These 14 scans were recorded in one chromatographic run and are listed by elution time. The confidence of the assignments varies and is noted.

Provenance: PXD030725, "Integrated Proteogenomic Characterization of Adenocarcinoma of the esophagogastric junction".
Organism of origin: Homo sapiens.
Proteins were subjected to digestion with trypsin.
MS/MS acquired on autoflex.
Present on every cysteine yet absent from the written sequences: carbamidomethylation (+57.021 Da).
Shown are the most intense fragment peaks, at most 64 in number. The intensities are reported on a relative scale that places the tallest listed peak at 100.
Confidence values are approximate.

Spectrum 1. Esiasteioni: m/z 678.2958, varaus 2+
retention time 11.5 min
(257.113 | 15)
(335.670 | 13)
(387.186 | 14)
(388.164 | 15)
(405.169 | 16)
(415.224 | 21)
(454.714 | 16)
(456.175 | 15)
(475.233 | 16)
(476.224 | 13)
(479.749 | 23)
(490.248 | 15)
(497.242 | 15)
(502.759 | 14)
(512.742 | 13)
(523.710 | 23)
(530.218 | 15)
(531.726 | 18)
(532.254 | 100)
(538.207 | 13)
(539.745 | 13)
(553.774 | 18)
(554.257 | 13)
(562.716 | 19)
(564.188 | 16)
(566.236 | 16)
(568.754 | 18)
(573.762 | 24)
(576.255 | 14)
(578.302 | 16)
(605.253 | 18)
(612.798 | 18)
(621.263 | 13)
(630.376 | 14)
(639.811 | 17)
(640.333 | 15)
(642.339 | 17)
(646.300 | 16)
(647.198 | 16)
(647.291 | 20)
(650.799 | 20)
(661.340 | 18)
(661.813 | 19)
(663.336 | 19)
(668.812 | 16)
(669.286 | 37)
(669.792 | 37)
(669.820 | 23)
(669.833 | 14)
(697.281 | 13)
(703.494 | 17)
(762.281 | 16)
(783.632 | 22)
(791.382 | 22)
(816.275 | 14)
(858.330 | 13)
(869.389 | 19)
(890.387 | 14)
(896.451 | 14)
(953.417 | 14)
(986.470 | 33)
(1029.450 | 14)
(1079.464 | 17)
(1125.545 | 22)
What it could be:
1. EFQCMKPCQK | 90%
PTMs: only the fixed ones | Precursor error: -4.5 ppm | Bond coverage: 4 of 9 | Neutral mass: 1354.577 Da | Residues the ladder does not order: E1-F2, Q3-C4, M5-K6, P7-Q9
Fragment ions: {"532.25": "y4", "669.79": "p-NH3^2+", "669.29": "p-H2O^2+", "791.38": "y6", "605.25": "b9^2+", "531.73": "y8-NH3^2+", "1079.46": "y8"}

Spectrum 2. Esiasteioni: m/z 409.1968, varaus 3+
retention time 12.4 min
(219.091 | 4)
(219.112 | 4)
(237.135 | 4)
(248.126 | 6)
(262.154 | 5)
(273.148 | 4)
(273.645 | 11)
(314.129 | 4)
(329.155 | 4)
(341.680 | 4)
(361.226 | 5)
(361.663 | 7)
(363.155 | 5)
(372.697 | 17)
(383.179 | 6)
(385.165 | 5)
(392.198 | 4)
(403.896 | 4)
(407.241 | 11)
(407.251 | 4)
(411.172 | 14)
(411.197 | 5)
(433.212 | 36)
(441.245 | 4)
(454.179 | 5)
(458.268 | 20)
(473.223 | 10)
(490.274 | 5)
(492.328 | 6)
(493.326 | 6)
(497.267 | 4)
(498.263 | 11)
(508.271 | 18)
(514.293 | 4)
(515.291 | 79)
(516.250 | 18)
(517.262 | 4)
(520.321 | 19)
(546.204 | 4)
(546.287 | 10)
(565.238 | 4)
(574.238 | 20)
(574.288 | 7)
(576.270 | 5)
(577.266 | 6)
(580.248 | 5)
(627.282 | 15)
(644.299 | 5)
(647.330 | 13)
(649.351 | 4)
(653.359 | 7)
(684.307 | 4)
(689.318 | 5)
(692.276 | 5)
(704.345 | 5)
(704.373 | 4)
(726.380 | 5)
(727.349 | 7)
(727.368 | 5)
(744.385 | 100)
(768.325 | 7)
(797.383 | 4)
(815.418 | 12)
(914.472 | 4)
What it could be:
1. HSWYHGPVSR | 99%
PTMs: none | Precursor error: -8.4 ppm | Bond coverage: 6 of 9 | Neutral mass: 1224.569 Da | Residues the ladder does not order: H1-W3, S9-R10
Fragment ions: {"515.29": "y5", "574.24": "b4", "458.27": "y4", "411.17": "b3", "815.42": "y7", "498.26": "y5-NH3", "768.33": "b6", "383.18": "a3", "262.15": "y2", "361.23": "y3", "441.25": "y4-NH3"}

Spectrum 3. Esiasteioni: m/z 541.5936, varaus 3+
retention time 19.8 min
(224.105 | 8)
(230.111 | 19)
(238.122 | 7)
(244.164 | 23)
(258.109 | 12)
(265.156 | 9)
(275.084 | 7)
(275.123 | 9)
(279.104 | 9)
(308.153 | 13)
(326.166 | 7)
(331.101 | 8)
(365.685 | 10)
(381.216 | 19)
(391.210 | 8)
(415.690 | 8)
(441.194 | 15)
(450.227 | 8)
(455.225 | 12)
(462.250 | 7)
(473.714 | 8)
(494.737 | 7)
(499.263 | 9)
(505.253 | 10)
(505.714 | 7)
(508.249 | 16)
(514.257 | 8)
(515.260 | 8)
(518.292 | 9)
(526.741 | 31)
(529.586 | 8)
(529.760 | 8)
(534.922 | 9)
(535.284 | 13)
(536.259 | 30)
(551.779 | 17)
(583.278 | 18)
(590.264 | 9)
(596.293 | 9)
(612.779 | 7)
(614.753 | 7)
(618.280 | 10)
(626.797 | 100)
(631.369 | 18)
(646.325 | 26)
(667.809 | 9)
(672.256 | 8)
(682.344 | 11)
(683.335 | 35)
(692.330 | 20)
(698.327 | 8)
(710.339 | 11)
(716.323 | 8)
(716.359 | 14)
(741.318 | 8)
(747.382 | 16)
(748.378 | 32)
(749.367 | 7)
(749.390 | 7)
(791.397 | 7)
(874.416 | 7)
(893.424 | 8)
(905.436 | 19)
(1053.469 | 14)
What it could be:
1. QEISIM(+15.99)NCLHHPK | 99%
PTMs: oxidation on M6 | Precursor error: -7.1 ppm | Bond coverage: 9 of 12 | Neutral mass: 1621.759 Da | Residues the ladder does not order: Q1-E2, P12-K13
Fragment ions: {"626.80": "y10^2+", "683.34": "y11^2+", "526.74": "y8^2+", "244.16": "y2", "230.11": "a2", "905.44": "y7", "583.28": "y9^2+", "631.37": "y5", "441.19": "b4-NH3", "258.11": "b2", "618.28": "y10-NH3^2+", "518.29": "y4", "612.78": "b10-H2O^2+", "791.40": "y6"}

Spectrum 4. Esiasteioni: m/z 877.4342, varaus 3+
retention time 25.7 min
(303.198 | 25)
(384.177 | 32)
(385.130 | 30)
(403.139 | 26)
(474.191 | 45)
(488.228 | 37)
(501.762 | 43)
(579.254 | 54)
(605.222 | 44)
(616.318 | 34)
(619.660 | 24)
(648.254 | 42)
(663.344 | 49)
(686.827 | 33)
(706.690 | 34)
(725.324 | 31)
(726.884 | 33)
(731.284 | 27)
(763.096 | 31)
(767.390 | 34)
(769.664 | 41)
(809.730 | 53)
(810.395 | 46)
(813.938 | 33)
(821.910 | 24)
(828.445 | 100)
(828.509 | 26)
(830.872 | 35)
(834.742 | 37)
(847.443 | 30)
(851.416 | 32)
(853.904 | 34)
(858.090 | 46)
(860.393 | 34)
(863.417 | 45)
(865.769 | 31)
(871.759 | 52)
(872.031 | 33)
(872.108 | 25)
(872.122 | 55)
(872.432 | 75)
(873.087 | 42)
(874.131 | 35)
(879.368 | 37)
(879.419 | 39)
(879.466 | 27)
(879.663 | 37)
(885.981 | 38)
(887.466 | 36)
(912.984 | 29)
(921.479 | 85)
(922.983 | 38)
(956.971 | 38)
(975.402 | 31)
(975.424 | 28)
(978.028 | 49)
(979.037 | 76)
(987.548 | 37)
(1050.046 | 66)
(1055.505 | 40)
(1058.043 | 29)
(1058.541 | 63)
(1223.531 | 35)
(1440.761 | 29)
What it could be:
1. AEDSICLADSKPLPHQNVTNHVGK | 90%
PTMs: only the fixed ones | Precursor error: -4.2 ppm | Bond coverage: 8 of 23 | Neutral mass: 2629.281 Da | Residues the ladder does not order: A1-S4, S10-K11, P12-H21, V22-K24
Fragment ions: {"828.45": "y15^2+", "921.48": "y17^2+", "1058.54": "y19^2+ iso1", "871.76": "p-NH3^3+", "663.34": "y12-H2O^2+", "978.03": "y18^2+", "885.98": "y16^2+", "860.39": "b8", "851.42": "y8-NH3", "975.40": "b9", "385.13": "b4-H2O", "1440.76": "y13", "912.98": "y17-NH3^2+", "1058.04": "y19^2+", "403.14": "b4", "303.20": "y3"}

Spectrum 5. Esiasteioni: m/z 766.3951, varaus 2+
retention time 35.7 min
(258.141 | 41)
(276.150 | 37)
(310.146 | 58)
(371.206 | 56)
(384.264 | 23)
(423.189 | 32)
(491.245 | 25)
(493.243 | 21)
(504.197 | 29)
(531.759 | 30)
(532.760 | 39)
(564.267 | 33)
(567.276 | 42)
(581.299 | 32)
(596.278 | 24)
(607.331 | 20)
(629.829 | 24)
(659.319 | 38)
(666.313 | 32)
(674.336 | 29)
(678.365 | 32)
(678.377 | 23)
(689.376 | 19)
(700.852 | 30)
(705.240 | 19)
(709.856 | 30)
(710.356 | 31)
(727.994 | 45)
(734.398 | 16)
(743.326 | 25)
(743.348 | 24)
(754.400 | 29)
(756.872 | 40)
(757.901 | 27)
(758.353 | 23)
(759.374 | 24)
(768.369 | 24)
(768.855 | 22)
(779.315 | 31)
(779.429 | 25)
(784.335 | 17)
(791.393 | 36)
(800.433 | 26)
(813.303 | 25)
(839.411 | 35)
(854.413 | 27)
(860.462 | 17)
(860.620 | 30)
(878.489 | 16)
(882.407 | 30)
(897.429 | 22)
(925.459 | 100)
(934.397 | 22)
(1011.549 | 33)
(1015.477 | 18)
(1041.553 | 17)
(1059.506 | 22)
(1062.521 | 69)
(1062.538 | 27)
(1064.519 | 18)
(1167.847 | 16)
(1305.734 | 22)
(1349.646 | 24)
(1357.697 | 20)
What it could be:
1. LAWVHATVYSQEK | 99%
PTMs: none | Precursor error: -4.8 ppm | Bond coverage: 9 of 12 | Neutral mass: 1530.776 Da | Residues the ladder does not order: S10-K13
Fragment ions: {"925.46": "y8", "1062.52": "y9", "371.21": "b3", "258.14": "y2-H2O", "581.30": "y10^2+", "710.36": "y12^2+ iso1", "709.86": "y12^2+", "700.85": "y12-H2O^2+", "531.76": "y9^2+", "674.34": "y11^2+", "854.41": "y7", "491.25": "y4", "779.43": "b7", "678.38": "b6", "607.33": "b5", "860.46": "b8-H2O", "1041.55": "b9", "878.49": "b8"}

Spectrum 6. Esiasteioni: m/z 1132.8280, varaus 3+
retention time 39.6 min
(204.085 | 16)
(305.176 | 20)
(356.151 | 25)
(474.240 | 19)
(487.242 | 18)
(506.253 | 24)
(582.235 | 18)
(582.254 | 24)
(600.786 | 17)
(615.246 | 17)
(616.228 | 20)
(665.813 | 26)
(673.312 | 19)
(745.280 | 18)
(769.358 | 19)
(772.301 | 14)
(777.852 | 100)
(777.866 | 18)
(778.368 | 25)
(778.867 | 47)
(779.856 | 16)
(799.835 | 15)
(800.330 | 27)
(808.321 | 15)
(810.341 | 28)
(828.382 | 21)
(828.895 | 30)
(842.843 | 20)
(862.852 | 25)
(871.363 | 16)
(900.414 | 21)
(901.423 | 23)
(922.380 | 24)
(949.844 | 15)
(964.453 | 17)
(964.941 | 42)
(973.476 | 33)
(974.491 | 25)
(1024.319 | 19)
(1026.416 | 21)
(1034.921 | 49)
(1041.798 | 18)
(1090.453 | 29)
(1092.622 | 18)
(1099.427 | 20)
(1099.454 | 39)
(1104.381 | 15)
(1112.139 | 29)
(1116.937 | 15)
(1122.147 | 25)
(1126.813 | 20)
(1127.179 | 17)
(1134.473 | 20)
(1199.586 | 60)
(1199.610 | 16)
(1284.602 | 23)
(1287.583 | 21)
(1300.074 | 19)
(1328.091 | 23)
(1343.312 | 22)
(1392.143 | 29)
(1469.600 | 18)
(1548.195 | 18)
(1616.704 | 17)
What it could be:
1. ASDPDEAGGPEGSEAVQSGTPEEPEPELEAEASK | 60%
2. another sequence or form | 40%
Neutral mass: 3395.462 Da
Fragment ions: {"1199.59": "y11", "973.48": "y9", "778.37": "y14^2+ iso1", "900.41": "y17^2+", "828.38": "y15^2+", "1026.42": "b11", "1126.81": "p-H2O^3+", "305.18": "y3", "769.36": "y14-NH3^2+", "777.87": "y14^2+", "1469.60": "b16", "1041.80": "y31^3+", "487.24": "y9^2+", "964.45": "y18^2+"}

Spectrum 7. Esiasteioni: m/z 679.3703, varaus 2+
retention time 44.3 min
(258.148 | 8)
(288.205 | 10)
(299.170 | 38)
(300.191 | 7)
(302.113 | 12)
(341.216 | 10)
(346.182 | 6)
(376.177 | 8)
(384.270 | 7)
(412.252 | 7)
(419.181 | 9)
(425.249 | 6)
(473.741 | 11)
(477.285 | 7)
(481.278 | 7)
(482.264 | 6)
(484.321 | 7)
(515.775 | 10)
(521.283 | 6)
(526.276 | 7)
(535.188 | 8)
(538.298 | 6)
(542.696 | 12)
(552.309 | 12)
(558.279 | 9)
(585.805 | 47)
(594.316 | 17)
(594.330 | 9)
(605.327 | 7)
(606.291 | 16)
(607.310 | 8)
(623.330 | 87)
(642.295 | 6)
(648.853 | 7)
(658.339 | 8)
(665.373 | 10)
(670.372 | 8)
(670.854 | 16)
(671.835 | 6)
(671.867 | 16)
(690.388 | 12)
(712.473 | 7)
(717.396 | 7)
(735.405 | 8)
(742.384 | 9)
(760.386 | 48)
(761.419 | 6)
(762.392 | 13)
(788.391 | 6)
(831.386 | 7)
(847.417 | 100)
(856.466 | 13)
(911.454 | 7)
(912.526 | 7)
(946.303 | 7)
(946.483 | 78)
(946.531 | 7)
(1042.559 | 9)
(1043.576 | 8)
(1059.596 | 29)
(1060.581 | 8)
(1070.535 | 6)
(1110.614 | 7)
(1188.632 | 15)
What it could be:
1. AVQIVSHPFFGR | 99%
PTMs: none | Precursor error: -3.1 ppm | Bond coverage: 7 of 11 | Neutral mass: 1356.726 Da | Residues the ladder does not order: A1-V2, F9-R12
Fragment ions: {"847.42": "y7", "623.33": "y5", "946.48": "y8", "760.39": "y6", "585.81": "y10-NH3^2+", "299.17": "b3", "594.32": "y10^2+", "670.85": "p-NH3^2+", "473.74": "y8^2+", "341.22": "VQI internal", "735.41": "b7", "670.37": "p-H2O^2+", "526.28": "y4", "717.40": "b7-H2O", "412.25": "b4", "300.19": "IVS internal", "521.28": "y9-H2O^2+"}

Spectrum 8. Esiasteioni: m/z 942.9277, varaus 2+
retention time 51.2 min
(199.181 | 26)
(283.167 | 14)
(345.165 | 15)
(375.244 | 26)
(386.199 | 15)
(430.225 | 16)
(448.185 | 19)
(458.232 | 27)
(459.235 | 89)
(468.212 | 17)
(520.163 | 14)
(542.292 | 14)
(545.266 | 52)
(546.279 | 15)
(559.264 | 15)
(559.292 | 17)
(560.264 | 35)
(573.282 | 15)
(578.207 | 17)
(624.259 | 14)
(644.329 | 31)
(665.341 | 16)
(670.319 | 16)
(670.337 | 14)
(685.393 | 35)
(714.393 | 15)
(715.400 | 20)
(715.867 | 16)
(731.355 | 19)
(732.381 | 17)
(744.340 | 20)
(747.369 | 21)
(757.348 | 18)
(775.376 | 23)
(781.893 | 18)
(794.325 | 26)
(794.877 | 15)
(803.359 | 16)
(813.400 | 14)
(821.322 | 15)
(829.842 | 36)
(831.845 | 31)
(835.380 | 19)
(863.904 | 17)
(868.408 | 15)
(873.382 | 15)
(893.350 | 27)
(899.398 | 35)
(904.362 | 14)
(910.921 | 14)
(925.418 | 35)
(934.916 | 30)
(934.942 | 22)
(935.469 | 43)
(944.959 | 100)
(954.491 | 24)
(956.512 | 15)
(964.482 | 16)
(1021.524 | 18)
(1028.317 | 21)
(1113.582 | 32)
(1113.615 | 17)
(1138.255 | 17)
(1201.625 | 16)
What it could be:
1. LLACDGNEIDTM(+15.99)FVDR | 90%
PTMs: oxidation on M12 | Precursor error: +0.8 ppm | Bond coverage: 5 of 15 | Neutral mass: 1883.841 Da | Residues the ladder does not order: C4-N7, D10-R16
Fragment ions: {"829.84": "y14^2+", "899.40": "y7", "794.33": "y13^2+", "199.18": "a2", "744.34": "b7", "873.38": "b8"}

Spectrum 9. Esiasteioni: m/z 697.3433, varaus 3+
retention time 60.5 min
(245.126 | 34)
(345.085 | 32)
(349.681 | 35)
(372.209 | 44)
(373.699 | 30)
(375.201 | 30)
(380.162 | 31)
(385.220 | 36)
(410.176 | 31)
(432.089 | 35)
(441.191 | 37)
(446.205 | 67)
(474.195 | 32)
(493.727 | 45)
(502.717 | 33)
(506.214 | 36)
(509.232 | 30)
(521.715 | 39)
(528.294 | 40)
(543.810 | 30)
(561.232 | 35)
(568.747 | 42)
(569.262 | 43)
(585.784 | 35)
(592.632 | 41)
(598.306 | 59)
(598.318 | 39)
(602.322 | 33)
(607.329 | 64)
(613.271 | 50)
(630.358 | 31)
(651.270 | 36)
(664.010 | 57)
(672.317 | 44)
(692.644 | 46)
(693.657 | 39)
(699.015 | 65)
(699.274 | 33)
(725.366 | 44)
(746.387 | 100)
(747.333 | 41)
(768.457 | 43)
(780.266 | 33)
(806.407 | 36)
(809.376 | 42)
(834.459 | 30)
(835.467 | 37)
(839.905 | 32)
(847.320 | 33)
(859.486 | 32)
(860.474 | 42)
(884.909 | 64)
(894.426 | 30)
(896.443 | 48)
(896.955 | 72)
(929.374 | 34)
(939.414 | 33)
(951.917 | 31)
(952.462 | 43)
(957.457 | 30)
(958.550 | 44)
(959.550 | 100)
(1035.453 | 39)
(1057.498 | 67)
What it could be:
1. SVVCSDVEQQVIVIEEEK | 90%
PTMs: only the fixed ones | Precursor error: -8.0 ppm | Bond coverage: 7 of 17 | Neutral mass: 2089.008 Da | Residues the ladder does not order: S1-V2, V3-C4, S5-V7, E8-Q9, V13-K18
Fragment ions: {"746.39": "y6", "446.21": "b4", "958.55": "y8", "952.46": "y16^2+", "747.33": "b7", "859.49": "y7", "543.81": "y9^2+", "373.70": "y6^2+", "894.43": "y15-NH3^2+"}

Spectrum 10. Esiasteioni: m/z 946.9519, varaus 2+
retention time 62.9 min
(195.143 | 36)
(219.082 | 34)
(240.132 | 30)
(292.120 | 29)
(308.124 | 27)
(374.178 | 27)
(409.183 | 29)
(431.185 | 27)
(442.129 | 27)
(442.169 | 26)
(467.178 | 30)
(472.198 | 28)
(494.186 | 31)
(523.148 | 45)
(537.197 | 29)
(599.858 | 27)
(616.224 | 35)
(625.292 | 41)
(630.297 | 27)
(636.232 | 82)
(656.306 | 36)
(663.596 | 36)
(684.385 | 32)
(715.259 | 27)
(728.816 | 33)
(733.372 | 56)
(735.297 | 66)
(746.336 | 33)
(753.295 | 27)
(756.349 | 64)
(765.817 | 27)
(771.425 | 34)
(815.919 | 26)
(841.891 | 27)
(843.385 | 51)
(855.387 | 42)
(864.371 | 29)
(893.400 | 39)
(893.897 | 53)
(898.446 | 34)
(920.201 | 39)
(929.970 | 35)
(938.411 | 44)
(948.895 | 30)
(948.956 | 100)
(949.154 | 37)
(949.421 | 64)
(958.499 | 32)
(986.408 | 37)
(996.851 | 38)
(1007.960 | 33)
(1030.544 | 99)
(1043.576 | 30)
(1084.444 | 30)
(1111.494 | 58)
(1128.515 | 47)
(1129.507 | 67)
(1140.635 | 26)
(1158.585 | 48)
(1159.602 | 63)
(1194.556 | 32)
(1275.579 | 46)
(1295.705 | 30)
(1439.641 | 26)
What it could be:
1. DMM(+15.99)ELVQPSISGVDLDK | 45%
2. DM(+15.99)MELVQPSISGVDLDK | 40%
Neutral mass: 1891.889 Da
Fragment ions for the leading candidate: {"1030.54": "y10", "636.23": "b5", "735.30": "b6", "733.37": "y7", "1158.59": "y11", "523.15": "b4", "219.08": "a2"}

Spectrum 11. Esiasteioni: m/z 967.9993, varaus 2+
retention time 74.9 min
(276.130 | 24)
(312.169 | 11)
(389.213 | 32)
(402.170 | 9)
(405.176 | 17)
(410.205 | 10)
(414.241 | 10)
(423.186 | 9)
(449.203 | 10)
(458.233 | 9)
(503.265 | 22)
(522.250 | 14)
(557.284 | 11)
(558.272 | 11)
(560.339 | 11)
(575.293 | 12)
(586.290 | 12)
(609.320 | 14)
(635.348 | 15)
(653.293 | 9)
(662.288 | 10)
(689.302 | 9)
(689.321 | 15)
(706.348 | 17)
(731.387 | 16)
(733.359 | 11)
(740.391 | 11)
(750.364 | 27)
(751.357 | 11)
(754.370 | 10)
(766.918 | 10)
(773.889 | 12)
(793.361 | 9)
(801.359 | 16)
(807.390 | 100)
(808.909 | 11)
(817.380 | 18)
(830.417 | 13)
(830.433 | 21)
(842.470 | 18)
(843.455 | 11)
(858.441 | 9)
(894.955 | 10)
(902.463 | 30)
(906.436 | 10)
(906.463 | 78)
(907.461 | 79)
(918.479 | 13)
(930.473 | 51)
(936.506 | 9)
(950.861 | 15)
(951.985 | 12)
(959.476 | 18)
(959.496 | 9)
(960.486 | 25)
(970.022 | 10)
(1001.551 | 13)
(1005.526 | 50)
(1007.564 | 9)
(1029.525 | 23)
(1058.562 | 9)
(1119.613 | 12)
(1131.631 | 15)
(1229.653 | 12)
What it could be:
1. FQINADQLVVGDLVEM(+15.99)K | 99%
PTMs: oxidation on M16 | Precursor error: +1.1 ppm | Bond coverage: 12 of 16 | Neutral mass: 1933.984 Da | Residues the ladder does not order: F1-Q2, A5-D6, E15-K17
Fragment ions: {"807.39": "y7", "907.46": "y8 iso1", "906.46": "y8", "930.47": "b8", "1005.53": "y9", "389.21": "b3", "902.46": "a8", "750.36": "y6", "276.13": "b2", "1029.53": "b9", "503.27": "b4", "830.43": "y15^2+", "817.38": "b7", "959.48": "p-NH3^2+", "405.18": "y3-H2O", "635.35": "y5", "689.32": "b6", "522.25": "y4", "773.89": "y14^2+", "1229.65": "y11-NH3", "423.19": "y3"}

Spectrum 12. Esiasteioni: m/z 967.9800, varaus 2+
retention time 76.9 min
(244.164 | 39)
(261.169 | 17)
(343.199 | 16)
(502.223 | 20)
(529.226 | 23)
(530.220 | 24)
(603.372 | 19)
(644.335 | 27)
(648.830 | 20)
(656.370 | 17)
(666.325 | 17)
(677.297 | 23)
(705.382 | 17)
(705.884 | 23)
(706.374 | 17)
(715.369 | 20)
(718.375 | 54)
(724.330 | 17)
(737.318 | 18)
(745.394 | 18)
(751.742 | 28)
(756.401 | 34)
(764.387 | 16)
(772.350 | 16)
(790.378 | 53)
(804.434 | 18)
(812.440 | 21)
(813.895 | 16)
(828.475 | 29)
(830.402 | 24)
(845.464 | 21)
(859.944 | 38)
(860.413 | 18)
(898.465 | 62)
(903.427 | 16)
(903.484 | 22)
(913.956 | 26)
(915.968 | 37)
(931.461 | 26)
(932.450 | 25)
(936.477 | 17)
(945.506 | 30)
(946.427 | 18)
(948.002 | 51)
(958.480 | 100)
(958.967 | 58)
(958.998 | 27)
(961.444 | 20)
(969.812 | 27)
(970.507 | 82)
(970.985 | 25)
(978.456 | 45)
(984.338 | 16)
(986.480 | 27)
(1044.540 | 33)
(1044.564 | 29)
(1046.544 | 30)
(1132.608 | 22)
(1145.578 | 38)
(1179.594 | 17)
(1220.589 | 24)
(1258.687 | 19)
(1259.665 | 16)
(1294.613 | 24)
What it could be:
1. TGPAAVFALEGALGGVM(+15.99)DDK | 90%
PTMs: oxidation on M17 | Precursor error: -0.0 ppm | Bond coverage: 5 of 19 | Neutral mass: 1933.945 Da | Residues the ladder does not order: T1-F7, G11-L13, G14-K20
Fragment ions: {"958.97": "p-H2O^2+", "978.46": "y10", "828.48": "b9", "644.34": "b7", "1220.59": "y12", "715.37": "b8", "961.44": "y10-NH3", "737.32": "y7", "903.43": "y9-H2O"}

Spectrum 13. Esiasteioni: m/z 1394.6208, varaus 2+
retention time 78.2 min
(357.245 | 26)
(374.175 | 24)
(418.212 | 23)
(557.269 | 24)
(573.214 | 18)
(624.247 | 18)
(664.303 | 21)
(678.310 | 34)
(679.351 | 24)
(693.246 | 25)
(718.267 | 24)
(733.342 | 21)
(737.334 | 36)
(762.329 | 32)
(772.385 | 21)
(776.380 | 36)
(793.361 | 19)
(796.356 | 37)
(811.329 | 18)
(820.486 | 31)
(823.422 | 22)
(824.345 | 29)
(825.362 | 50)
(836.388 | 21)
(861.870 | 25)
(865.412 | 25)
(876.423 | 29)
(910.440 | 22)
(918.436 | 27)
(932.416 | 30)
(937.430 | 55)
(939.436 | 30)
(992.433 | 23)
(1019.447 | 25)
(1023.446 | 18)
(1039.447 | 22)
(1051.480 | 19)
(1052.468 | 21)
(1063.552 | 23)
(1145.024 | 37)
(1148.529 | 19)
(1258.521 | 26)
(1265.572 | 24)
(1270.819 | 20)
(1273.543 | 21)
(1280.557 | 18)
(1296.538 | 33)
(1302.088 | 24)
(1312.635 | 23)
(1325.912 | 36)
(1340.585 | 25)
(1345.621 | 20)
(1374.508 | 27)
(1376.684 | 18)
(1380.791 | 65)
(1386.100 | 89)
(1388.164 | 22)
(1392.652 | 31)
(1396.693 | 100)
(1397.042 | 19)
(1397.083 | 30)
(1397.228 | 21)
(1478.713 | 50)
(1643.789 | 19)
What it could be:
1. YDATMIEINPMVEDSDGAVLCMDAK | 90%
PTMs: only the fixed ones | Precursor error: +5.7 ppm | Bond coverage: 7 of 24 | Neutral mass: 2787.227 Da | Residues the ladder does not order: Y1-E7, M11-A18, C21-K25
Fragment ions: {"1386.10": "p-NH3^2+", "937.43": "b8", "796.36": "a7", "737.33": "y6", "824.35": "b7", "836.39": "y7", "1051.48": "b9", "1148.53": "b10", "624.25": "y5"}

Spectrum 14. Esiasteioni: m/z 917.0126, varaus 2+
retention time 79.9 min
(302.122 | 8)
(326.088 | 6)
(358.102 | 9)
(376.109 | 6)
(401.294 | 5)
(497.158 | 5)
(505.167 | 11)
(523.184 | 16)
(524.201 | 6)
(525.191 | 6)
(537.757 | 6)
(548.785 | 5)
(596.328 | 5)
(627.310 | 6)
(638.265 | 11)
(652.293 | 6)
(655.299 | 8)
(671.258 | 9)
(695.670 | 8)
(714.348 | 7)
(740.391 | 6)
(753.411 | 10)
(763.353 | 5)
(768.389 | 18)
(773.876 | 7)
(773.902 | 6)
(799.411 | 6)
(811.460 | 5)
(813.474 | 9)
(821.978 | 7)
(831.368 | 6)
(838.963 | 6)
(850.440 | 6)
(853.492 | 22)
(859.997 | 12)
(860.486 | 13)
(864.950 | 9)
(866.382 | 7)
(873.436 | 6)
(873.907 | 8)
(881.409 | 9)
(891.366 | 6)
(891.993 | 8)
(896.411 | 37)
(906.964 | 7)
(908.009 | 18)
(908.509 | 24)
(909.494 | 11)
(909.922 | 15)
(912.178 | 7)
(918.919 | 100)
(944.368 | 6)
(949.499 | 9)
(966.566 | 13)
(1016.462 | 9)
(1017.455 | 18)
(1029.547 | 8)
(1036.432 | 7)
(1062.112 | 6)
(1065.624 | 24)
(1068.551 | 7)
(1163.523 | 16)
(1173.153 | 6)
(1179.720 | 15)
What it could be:
1. NPTNDLLVLHLSDLIR | 90%
PTMs: none | Precursor error: -2.7 ppm | Bond coverage: 7 of 15 | Neutral mass: 1832.011 Da | Residues the ladder does not order: T3-L6, H10-D13, L14-R16
Fragment ions: {"908.51": "p-NH3^2+", "1065.62": "y9", "853.49": "y7", "768.39": "b7", "908.01": "p-H2O^2+", "966.57": "y8", "860.00": "y15^2+", "655.30": "b6", "524.20": "b5-H2O", "850.44": "b8-NH3", "627.31": "a6", "740.39": "a7", "525.19": "b5-NH3", "811.46": "y14^2+", "401.29": "y3"}